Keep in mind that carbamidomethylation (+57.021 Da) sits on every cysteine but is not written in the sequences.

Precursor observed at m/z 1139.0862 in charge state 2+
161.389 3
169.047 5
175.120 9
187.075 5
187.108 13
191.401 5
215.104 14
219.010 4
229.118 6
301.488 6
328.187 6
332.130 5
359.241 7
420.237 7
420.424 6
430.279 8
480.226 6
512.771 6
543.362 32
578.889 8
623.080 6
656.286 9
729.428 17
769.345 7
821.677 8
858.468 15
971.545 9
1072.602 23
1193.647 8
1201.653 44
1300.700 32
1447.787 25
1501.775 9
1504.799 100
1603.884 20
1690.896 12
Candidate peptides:
1) DVLDGSSVGFVETLEADLAALR	99%
Error: +1.9 ppm
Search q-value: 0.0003
Observed mass: 2276.158 Da
Order taken from the database: D1-V2, D4-S6, A16-D17, A20-L21
Peaks accounted for:
161.389 3 ?
169.047 5 ?
175.120 9 y1
187.075 5 ?
187.108 13 a2
191.401 5 ?
215.104 14 b2
219.010 4 ?
229.118 6 internal LD
301.488 6 ?
328.187 6 b3
332.130 5 ?
359.241 7 y3
420.237 7 ?
420.424 6 ?
430.279 8 y4
480.226 6 ?
512.771 6 ?
543.362 32 y5
578.889 8 ?
623.080 6 ?
656.286 9 b7-H2O
729.428 17 y7
769.345 7 ?
821.677 8 ?
858.468 15 y8
971.545 9 y9
1072.602 23 y10
1193.647 8 ?
1201.653 44 y11
1300.700 32 y12
1447.787 25 y13
1501.775 9 ?
1504.799 100 y14
1603.884 20 y15
1690.896 12 y16

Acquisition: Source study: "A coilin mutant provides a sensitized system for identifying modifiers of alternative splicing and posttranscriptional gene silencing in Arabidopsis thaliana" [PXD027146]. Source species: Arabidopsis thaliana. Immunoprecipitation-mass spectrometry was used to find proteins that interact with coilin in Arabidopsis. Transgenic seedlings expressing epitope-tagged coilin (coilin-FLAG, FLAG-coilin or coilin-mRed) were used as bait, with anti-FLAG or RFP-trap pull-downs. Conditions of this sample: strain: Col-0; material: seedlings; time: 2 weeks old. Protein digestion was performed with trypsin. Spectra were recorded on Q Exactive using HCD fragmentation.